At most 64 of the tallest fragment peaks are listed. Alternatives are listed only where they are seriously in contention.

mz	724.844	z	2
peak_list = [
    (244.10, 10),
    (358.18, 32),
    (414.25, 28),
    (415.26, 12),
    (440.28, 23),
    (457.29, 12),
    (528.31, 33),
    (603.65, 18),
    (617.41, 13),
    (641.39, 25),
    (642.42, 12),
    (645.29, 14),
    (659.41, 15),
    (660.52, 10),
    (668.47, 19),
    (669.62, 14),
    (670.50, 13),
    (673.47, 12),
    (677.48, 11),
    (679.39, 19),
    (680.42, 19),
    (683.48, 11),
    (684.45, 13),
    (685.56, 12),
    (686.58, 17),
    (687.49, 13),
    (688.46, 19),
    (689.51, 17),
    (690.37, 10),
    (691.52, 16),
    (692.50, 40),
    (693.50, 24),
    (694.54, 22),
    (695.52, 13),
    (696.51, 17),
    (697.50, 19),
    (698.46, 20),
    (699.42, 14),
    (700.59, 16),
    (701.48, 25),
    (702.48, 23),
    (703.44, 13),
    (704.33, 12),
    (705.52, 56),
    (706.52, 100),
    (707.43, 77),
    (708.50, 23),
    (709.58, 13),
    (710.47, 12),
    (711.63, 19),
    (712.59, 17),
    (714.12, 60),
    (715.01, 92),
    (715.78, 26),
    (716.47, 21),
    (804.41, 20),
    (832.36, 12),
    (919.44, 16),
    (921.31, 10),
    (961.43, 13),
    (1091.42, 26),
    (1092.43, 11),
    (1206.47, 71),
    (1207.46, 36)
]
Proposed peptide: LEN(+0.98)GDDYLAVNPK
Conf.: low, 60%
Neutral mass: 1447.673 Da
Identified fragments: 1206.47 y11 | 1207.46 y11+i | 528.31 y5 | 358.18 y3 | 1091.42 b10 or y10 | 641.39 y6 | 804.41 y7 | 668.47 y12^2 | 919.44 y8 | 645.29 b6 | 642.42 y6+i | 457.29 y4 | 921.31 b8 | 244.10 y2

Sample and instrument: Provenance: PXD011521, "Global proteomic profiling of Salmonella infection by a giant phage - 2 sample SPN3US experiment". The protease used was trypsin. Spectra from LTQ Orbitrap Velos. MS2 resolution: low (0.5 m/z tolerance).